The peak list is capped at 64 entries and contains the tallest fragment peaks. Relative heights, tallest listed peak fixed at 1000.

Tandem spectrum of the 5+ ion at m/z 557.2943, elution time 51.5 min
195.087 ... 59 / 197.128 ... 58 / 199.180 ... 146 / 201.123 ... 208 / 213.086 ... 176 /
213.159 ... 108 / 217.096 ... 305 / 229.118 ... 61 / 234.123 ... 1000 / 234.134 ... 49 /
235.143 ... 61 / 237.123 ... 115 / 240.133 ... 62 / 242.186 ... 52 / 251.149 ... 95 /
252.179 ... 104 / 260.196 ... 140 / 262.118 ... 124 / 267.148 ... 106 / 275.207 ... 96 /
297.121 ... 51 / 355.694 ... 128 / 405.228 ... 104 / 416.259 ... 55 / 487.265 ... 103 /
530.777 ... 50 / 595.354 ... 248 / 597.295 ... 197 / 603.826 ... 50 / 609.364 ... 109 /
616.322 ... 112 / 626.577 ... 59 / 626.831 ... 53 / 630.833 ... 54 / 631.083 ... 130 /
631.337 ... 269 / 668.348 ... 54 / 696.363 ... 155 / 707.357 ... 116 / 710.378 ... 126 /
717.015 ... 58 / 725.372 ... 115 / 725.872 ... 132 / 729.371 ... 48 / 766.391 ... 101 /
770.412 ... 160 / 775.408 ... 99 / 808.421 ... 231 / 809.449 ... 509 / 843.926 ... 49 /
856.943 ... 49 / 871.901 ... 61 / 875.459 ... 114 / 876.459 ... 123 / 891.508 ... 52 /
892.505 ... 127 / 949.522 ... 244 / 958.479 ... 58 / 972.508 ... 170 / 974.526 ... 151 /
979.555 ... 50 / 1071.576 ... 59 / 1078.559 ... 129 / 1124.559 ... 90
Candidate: NFPDLDRIVYVNEKEGGPNNHLLK selected as M+1
ID confidence: probable, 90%
PTMs: none
Chemical formula: C124H193N35O38
Calculated mass: 2780.4246 Da
Explained intensity: 38%
Backbone bonds with an ion: 9 of 23
Protein match: Carboxypeptidase E (CPE, P16870)
Residues: 190-213
Taxon: Homo sapiens
Observed mass: 2781.435 Da (M+1 peak)
Residues the ladder does not order: N1-F2, D4-V11, G17-L22, L23-K24
Peak identities:
* 234.123 = a2
* 242.186 = y2-18
* 260.196 = y2
* 262.118 = b2
* 530.777 = y10-18(2+)
* 597.295 = PDLDR internal
* 603.826 = y11(2+)
* 668.348 = y12(2+)
* 710.378 = PDLDRI internal
* 725.372 = y13(2+)
* 725.872 = y13(2+) 13C
* 766.391 = y14-17(2+)
* 808.421 = y21(3+)
* 843.926 = b14-17(2+)
* 875.459 = y8-17
* 876.459 = y8-17 13C
* 892.505 = y8
* 949.522 = y9
* 1078.559 = y10

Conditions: Sample source (organism): Homo sapiens. Protease: trypsin. The peptide ions were fragmented by HCD.